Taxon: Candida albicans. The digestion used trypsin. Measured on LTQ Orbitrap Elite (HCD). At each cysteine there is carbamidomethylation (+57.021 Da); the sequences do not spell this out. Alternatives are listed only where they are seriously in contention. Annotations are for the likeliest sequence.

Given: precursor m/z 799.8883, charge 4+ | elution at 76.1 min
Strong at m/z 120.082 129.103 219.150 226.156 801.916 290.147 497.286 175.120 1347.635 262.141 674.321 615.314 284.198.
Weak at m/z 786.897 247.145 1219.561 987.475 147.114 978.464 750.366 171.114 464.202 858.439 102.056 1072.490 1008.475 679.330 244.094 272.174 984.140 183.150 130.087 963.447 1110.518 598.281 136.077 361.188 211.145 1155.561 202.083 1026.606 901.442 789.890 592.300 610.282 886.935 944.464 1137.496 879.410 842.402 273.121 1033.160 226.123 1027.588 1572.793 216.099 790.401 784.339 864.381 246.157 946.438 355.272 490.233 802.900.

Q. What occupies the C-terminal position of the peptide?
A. That is lysine (K).

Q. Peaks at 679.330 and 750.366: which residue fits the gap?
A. The gap equals 71.036 and corresponds to alanine (A), which has a residue mass of 71.037.

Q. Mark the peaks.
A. 147.114 y1 +K; 262.141 y2 +D; 464.202 y4 +SD; 592.300 y5 +K; 679.330 y6 +S; 750.366 y7 +A; 879.410 y8 +E; 1137.496 y10 +EE; 1347.635 y12 +PI; 674.321 y12++; 1572.793 y14 +PK; 786.897 y14++; 886.935 y16++ +AE; 987.475 y18++ +SN; 984.140 y26+++; 1033.160 y27+++ +F; 247.145 b2 +VF; 361.188 b3 +N; 490.233 b4 +E; 963.447 b8; 1110.518 b9 +F; 129.103 y1-H2O; 130.087 y1-NH3; 978.464 y18-H2O++; 219.150 a2; 183.150 internal-PI-CO; 202.083 internal-SN; 211.145 internal-PI; 216.099 internal-NE-CO; 226.156 internal-PK; 244.094 internal-NE; 273.121 internal-SNA; 102.056 imm E; 120.082 imm F

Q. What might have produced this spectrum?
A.
* VFNETDKEFLSNAEPKPIEEEASKSDDK, 99%

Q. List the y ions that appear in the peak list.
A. y1, y2, y4, y5, y6, y7, y8, y10, y12, y14, y16, y18, y26 and y27.

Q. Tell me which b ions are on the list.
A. b2, b3, b4, b8 and b9.